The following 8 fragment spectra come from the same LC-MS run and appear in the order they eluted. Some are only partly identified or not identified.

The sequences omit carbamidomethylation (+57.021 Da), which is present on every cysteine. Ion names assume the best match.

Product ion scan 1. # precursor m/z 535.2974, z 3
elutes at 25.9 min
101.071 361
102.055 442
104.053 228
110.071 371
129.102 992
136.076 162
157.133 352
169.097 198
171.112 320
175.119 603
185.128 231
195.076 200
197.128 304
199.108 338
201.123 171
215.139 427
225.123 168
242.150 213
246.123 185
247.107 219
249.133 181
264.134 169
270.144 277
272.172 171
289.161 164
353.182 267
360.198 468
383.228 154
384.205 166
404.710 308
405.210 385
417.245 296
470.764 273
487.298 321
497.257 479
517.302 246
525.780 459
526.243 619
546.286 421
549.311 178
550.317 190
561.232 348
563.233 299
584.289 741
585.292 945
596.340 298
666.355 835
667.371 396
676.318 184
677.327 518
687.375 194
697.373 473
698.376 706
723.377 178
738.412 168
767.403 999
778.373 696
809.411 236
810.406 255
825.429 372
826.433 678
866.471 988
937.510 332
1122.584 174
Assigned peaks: -
Likeliest peptide: none found
Measured neutral mass: 1602.870 Da

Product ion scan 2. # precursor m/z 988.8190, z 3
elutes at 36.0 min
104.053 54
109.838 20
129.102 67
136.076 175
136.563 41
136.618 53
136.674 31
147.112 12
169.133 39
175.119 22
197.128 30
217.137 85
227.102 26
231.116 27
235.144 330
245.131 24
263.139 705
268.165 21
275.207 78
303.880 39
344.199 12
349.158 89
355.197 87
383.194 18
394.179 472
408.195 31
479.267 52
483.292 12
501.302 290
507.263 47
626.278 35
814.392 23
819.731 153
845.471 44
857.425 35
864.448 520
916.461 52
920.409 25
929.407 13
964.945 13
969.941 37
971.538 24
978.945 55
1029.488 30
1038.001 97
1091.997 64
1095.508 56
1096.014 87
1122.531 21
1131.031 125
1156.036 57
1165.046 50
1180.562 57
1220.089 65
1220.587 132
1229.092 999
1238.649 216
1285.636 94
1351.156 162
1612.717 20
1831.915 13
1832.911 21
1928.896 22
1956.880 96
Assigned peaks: 104.053 [imm(M)] | 129.102 [y1-H2O] | 136.076 [imm(Y)] | 147.112 [y1] | 169.133 [PV-CO internal] | 197.128 [PV internal] | 227.102 [PE internal] | 231.116 [VM internal] | 235.144 [a2] | 245.131 [b2-H2O] | 263.139 [b2] | 268.165 [PVA internal] | 275.207 [y2] | 344.199 [VML internal] | 355.197 [PEK internal] | 383.194 [PVAD internal] | 394.179 [b3] | 479.267 [a4] | 483.292 [y4-H2O] | 501.302 [y4] | 507.263 [b4] | 626.278 [PVADQD internal] | 845.471 [y8] | 857.425 [y22+++] | 916.461 [y15++] | 1029.488 [y17-NH3++] | 1038.001 [y17++] | 1095.508 [y18++] | 1096.014 [y18++ M+1] | 1131.031 [y19++] | 1180.562 [y20++] | 1220.089 [y21-H2O++] | 1220.587 [y21-NH3++] | 1229.092 [y21++] | 1285.636 [y22++] | 1351.156 [y23++] | 1831.915 [y15] | 1832.911 [y15 M+1]
Likeliest peptide: YVMLPVADQDQCIRHYEGSTVPEKK selected as M+1
Match confidence: confident, 99%
Elemental formula: C129H203N35O41S2 | Intensity explained: 72% | From protein: Haptoglobin (HP, P00738) | Measured neutral mass: 2963.435 Da (M+1 peak)

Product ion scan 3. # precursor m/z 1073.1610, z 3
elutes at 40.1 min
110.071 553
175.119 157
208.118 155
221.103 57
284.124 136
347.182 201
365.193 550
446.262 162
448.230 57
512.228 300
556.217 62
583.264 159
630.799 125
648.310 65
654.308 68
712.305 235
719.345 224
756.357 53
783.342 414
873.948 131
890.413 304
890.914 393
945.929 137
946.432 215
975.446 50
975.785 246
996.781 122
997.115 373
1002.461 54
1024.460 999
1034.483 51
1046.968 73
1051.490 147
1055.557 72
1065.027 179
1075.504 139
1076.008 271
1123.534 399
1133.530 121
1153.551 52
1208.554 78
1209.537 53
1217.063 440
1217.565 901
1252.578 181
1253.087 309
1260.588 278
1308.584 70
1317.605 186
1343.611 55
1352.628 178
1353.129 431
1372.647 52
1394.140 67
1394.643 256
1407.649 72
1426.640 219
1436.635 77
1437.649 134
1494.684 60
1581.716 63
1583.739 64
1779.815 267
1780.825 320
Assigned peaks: 110.071 [imm(H)] | 175.119 [y1] | 284.124 [PAD internal] | 347.182 [b3-H2O] | 365.193 [b3] | 448.230 [b4-CH4SO] | 512.228 [b4] | 583.264 [b5] | 630.799 [y11++] | 648.310 [b6-CH4SO] | 654.308 [PADLEQ internal] | 712.305 [b6] | 719.345 [b7-CH4SO] | 783.342 [b7] | 890.413 [y16++] | 890.914 [y16++ M+1] | 945.929 [y17-NH3++] | 946.432 [y17-NH3++ M+1] | 996.781 [y27+++] | 997.115 [y27+++ M+1] | 1002.461 [b10-CH4SO] | 1024.460 [y9] | 1046.968 [b19++] | 1075.504 [y19++] | 1076.008 [y19++ M+1] | 1123.534 [y10] | 1208.554 [y22-NH3++] | 1217.063 [y22++] | 1217.565 [y22++ M+1] | 1252.578 [y23++] | 1253.087 [y23++ M+1] | 1260.588 [y11] | 1308.584 [b12] | 1343.611 [y25-H2O++] | 1352.628 [y25++] | 1353.129 [y25++ M+1] | 1372.647 [b13-CH4SO] | 1407.649 [y12] | 1436.635 [b13] | 1437.649 [b13 M+1] | 1494.684 [y13] | 1581.716 [y14] | 1779.815 [y16] | 1780.825 [y16 M+1]
Likeliest peptide: NLHM[+15.9949]AEAPADLEQPTSSFHVGTCFANAQR selected as M+2
Match confidence: confident, 99%
Elemental formula: C136H207N41O46S2 | Intensity explained: 82% | From protein: Laminin subunit alpha-2 (LAMA2, P24043) | Measured neutral mass: 3216.461 Da (M+2 peak)

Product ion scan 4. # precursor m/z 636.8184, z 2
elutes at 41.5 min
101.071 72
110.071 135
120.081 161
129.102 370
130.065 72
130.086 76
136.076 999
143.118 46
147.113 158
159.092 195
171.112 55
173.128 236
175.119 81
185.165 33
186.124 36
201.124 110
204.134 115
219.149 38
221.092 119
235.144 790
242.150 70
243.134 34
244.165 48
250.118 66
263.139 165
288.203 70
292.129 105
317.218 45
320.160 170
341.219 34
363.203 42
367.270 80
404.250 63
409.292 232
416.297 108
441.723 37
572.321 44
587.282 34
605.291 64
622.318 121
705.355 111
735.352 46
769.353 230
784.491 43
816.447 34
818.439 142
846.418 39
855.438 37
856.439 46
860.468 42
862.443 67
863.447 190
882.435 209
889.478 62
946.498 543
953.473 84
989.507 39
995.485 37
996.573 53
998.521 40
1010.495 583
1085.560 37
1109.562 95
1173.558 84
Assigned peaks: 129.102 [y1-H2O] | 130.086 [y1-NH3] | 136.076 [imm(Y)] | 143.118 [LG-CO internal] | 147.113 [y1] | 159.092 [imm(W)] | 171.112 [LG internal] | 173.128 [SL-CO internal] | 186.124 [y2-H2O] | 201.124 [SL internal] | 204.134 [y2] | 221.092 [YG internal] | 235.144 [a2] | 242.150 [GAL internal] | 263.139 [b2] | 292.129 [YGA internal] | 317.218 [y3] | 320.160 [b3] | 404.250 [y4] | 441.723 [y7++] | 587.282 [y10++] | 605.291 [y5-NH3] | 622.318 [y5] | 705.355 [y6-CH4SO] | 769.353 [y6] | 818.439 [y7-CH4SO] | 882.435 [y7] | 889.478 [y8-CH4SO] | 946.498 [y9-CH4SO] | 953.473 [y8] | 1010.495 [y9] | 1109.562 [y10-CH4SO] | 1173.558 [y10]
Likeliest peptide: VYGALM[+15.9949]W[+31.9898]SLGK
Match confidence: fairly confident, 90%
Elemental formula: C58H89N13O17S | Intensity explained: 75% | Measured neutral mass: 1271.622 Da

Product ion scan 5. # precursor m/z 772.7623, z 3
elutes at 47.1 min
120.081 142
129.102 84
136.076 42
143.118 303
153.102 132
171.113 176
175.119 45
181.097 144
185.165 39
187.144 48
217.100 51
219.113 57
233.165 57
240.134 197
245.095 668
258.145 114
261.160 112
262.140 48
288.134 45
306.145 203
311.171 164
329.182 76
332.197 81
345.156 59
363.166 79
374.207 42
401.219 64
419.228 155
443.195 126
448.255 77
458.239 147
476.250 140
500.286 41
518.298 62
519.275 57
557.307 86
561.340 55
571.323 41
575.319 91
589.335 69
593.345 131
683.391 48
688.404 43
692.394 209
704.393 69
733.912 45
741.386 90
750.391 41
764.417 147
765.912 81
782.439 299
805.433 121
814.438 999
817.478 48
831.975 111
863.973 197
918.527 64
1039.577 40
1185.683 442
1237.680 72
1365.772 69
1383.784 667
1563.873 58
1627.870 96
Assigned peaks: 120.081 [imm(F)] | 129.102 [y1-H2O] | 143.118 [a2] | 153.102 [b2-H2O] | 171.113 [b2] | 217.100 [PM[+15.9949]-CO internal] | 219.113 [AF internal] | 233.165 [FL-CO internal] | 240.134 [b3-H2O] | 245.095 [PM[+15.9949] internal] | 258.145 [b3] | 261.160 [FL internal] | 262.140 [y2] | 288.134 [SAF-H2O internal] | 306.145 [SAF internal] | 311.171 [b4-H2O] | 329.182 [b4] | 332.197 [AFL internal] | 419.228 [ISAF internal] | 443.195 [PM[+15.9949]PT internal] | 448.255 [a5] | 458.239 [b5-H2O] | 476.250 [b5] | 519.275 [y4] | 561.340 [a6] | 571.323 [b6-H2O] | 589.335 [b6] | 593.345 [y11++] | 683.391 [y13-H2O++] | 688.404 [b7] | 692.394 [y13++] | 704.393 [y6] | 733.912 [y14-CH4SO++] | 765.912 [y14++] | 782.439 [y15-CH4SO++] | 805.433 [y15-H2O++] | 814.438 [y15++] | 817.478 [y7] | 831.975 [y16-CH4SO++] | 863.973 [y16++] | 918.527 [y8] | 1185.683 [y11] | 1365.772 [y13-H2O] | 1383.784 [y13] | 1563.873 [y15-CH4SO] | 1627.870 [y15]
Likeliest peptide: GISAFLVPM[+15.9949]PTPGLTLGKKEDK selected as M+1
Match confidence: confident, 98%
Elemental formula: C105H175N25O31S | Intensity explained: 86% | From protein: Short-chain specific acyl-CoA dehydrogenase, mitochondrial (ACADS, P16219) | Measured neutral mass: 2315.265 Da (M+1 peak)

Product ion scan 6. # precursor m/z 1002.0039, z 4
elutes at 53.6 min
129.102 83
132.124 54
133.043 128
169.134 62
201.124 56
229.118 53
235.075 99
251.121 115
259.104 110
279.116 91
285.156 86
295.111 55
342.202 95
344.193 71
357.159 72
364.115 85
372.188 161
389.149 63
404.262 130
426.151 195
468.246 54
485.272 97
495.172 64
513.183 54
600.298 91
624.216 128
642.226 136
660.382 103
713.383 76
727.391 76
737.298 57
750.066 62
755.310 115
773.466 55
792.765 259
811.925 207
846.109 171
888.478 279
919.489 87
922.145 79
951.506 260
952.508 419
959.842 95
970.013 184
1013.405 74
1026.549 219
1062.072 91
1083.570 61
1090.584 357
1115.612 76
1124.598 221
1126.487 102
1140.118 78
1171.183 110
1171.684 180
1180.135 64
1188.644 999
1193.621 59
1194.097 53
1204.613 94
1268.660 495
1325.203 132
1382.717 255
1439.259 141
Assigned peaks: 129.102 [y1-H2O] | 133.043 [imm(C(cam))] | 201.124 [LS internal] | 229.118 [ID internal] | 251.121 [FM-CO internal] | 259.104 [SGN internal] | 279.116 [FM internal] | 285.156 [GNI internal] | 295.111 [b2] | 342.202 [IID internal] | 357.159 [CPV internal] | 372.188 [LSGN internal] | 389.149 [DIC internal] | 404.262 [y3] | 426.151 [b3] | 495.172 [b4-H2O] | 513.183 [b4] | 624.216 [b5-H2O] | 642.226 [b5] | 727.391 [y19+++] | 737.298 [b6-H2O] | 755.310 [b6] | 792.765 [y21+++] | 811.925 [y13++] | 846.109 [y22+++] | 919.489 [y15++] | 922.145 [y24+++] | 959.842 [y25+++] | 970.013 [y16++] | 1013.405 [b9] | 1026.549 [y17++] | 1062.072 [y18++] | 1083.570 [y29+++] | 1090.584 [y19++] | 1126.487 [b10] | 1140.118 [y20++] | 1180.135 [y21-NH3++] | 1188.644 [y21++] | 1268.660 [y22++] | 1325.203 [y23++] | 1382.717 [y24++] | 1439.259 [y25++]
Likeliest peptide: M[+15.9949]FMSELSGNIIDICPVGALTSKPYAFTARPWETRK selected as M+2
Match confidence: leaning, 75%
Alternative assignments: MFM[+15.9949]SELSGNIIDICPVGALTSKPYAFTARPWETRK selected as M+2 (doubtful, 20%)
The site of the modification is ambiguous.
From protein: NADH-ubiquinone oxidoreductase 75 kDa subunit, mitochondrial (NDUFS1, P28331) | Measured neutral mass: 4003.986 Da (M+2 peak)

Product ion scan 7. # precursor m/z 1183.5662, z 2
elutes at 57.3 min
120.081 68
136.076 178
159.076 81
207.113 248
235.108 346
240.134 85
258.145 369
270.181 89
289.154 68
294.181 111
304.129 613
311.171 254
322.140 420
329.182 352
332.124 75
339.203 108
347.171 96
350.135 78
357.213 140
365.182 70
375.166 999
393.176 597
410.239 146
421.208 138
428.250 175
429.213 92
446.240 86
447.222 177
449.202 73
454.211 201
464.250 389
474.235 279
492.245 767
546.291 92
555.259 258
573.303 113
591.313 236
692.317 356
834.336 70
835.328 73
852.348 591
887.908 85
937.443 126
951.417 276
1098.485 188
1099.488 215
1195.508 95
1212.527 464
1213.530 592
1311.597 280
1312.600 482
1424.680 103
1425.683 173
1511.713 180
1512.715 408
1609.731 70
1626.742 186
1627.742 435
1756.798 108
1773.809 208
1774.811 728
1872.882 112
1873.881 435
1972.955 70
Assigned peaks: 120.081 [imm(F)] | 136.076 [imm(Y)] | 159.076 [SA internal] | 207.113 [a2] | 235.108 [b2] | 240.134 [SAV-H2O internal] | 258.145 [SAV internal] | 270.181 [AVV internal] | 294.181 [y2] | 304.129 [b3-H2O] | 322.140 [b3] | 332.124 [FDS-H2O internal] | 350.135 [FDS internal] | 357.213 [SAVV internal] | 365.182 [a4] | 375.166 [b4-H2O] | 393.176 [b4] | 421.208 [YSAV internal] | 449.202 [VFDS internal] | 454.211 [y3] | 464.250 [a5] | 474.235 [b5-H2O] | 492.245 [b5] | 555.259 [y4] | 573.303 [b6-H2O] | 591.313 [b6] | 692.317 [y5] | 834.336 [y6-H2O] | 835.328 [y6-NH3] | 852.348 [y6] | 951.417 [y7] | 1098.485 [y8] | 1099.488 [y8 M+1] | 1195.508 [y9-NH3] | 1212.527 [y9] | 1213.530 [y9 M+1] | 1311.597 [y10] | 1312.600 [y10 M+1] | 1424.680 [y11] | 1425.683 [y11 M+1] | 1511.713 [y12] | 1512.715 [y12 M+1] | 1626.742 [y13] | 1627.742 [y13 M+1] | 1773.809 [y14] | 1774.811 [y14 M+1] | 1872.882 [y15] | 1873.881 [y15 M+1]
Likeliest peptide: AYSAVVFDSLVNFVCHTCFK selected as M+2
Match confidence: confident, 99%
Elemental formula: C108H158N26O30S2 | Intensity explained: 87% | From protein: Histone-lysine N-methyltransferase SMYD1 (SMYD1, Q8NB12) | Measured neutral mass: 2365.118 Da (M+2 peak)

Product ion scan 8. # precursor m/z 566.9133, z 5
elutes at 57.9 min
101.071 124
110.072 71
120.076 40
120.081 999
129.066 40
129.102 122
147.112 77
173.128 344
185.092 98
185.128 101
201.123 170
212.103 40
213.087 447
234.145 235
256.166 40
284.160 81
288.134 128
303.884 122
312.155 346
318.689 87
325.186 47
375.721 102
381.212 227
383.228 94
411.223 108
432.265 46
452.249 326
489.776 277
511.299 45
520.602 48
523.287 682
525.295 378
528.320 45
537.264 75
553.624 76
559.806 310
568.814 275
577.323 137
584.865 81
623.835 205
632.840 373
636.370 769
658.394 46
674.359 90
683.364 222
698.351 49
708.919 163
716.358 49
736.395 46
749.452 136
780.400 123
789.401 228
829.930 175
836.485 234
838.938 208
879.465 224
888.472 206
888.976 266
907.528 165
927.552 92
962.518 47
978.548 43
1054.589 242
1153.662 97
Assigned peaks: 101.071 [imm(Q)] | 110.072 [imm(H)] | 120.081 [imm(F)] | 129.102 [y1-H2O] | 147.112 [y1] | 173.128 [SI-CO internal] | 185.092 [PD-CO internal] | 185.128 [AI internal] | 201.123 [SI internal] | 213.087 [PD internal] | 234.145 [y2] | 256.166 [LAA internal] | 312.155 [PDV internal] | 318.689 [y6++] | 375.721 [b7++] | 381.212 [y3] | 411.223 [PDVV internal] | 432.265 [b8++] | 452.249 [y4] | 489.776 [b9++] | 523.287 [y5] | 525.295 [b10++] | 559.806 [b11-H2O++] | 568.814 [b11++] | 623.835 [b12-H2O++] | 632.840 [b12++] | 636.370 [y6] | 674.359 [b13-H2O++] | 683.364 [b13++] | 749.452 [y7] | 780.400 [b15-H2O++] | 789.401 [b15++] | 829.930 [b16-H2O++] | 836.485 [y8] | 838.938 [b16++] | 879.465 [b17-H2O++] | 888.472 [b17++] | 888.976 [b17++ M+1] | 907.528 [y9] | 978.548 [b9] | 1054.589 [y10] | 1153.662 [y11]
Likeliest peptide: KRGIHSAIDASQTPDVVFASILAAFSK selected as M+1
Match confidence: confident, 99%
Elemental formula: C127H205N35O38 | Intensity explained: 86% | From protein: Adenylate kinase 2, mitochondrial (AK2, P54819) | Measured neutral mass: 2829.530 Da (M+1 peak)

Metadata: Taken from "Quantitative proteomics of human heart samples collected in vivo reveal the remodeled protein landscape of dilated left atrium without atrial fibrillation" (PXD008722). Species of origin: Homo sapiens. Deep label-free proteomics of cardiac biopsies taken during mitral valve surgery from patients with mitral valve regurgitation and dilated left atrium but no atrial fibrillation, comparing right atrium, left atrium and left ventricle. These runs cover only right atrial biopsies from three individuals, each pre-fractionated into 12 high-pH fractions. Sample details: material: right atrium biopsy; clinical group: mitral valve regurgitation; fraction: 6. Protein digestion was performed with trypsin. Spectra were recorded on Q Exactive using HCD fragmentation.